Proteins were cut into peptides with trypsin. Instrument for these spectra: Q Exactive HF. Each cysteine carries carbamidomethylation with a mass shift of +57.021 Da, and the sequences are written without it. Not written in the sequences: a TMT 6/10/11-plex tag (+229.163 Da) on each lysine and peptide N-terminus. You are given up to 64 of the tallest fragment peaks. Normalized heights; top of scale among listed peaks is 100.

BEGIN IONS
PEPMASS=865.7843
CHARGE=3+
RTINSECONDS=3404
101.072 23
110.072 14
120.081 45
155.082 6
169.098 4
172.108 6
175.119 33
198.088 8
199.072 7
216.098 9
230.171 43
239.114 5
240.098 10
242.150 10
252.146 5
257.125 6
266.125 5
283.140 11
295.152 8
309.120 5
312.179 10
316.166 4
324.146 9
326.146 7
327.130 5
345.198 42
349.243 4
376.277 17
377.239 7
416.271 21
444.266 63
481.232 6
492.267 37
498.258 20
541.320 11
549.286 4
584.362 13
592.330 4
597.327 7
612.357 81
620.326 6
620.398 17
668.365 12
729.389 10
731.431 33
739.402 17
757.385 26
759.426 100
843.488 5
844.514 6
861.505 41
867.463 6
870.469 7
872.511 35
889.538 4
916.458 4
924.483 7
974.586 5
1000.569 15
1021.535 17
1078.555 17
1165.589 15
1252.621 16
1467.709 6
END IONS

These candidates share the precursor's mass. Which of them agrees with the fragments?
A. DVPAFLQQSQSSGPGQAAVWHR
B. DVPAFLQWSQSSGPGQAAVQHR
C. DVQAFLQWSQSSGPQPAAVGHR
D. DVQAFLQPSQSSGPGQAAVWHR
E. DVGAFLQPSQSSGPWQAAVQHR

A. The counts of b and y ions that match are 20 for A, 9 for B, 4 for C, 15 for D and 5 for E.

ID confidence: firm
Ions assigned:
* 759.426 = b(5)
* 612.357 = b(4)
* 444.266 = b(2)
* 120.081 = immonium F
* 230.171 = intact tag
* 345.198 = b(1)
* 872.511 = b(6)
* 731.431 = a(5)
* 175.119 = y(1)
* 101.072 = immonium Q
* 416.271 = a(2)
* 498.258 = y(3)
* 739.402 = y(6)
* 1078.555 = y(10)
* 1021.535 = y(9)
* 1252.621 = y(12)
* 1000.569 = b(7)
* 1165.589 = y(11)
* 110.072 = immonium H
* 584.362 = a(4)
* 668.365 = y(5)
* 283.140 = int PGQ
* 541.320 = b(3)
* 312.179 = y(2)
* 242.150 = int LQ
* 216.098 = int QS
* 324.146 = int WH
* 295.152 = y(2)-NH3
* 198.088 = int QS-H2O
* 597.327 = y(4)
* 924.483 = y(8)
* 1467.709 = y(14)
* 844.514 = a(6)
* 481.232 = y(3)-NH3
* 257.125 = int QQ
* 155.082 = int GP
* 867.463 = y(7)
* 169.098 = int PA
* 316.166 = int PAF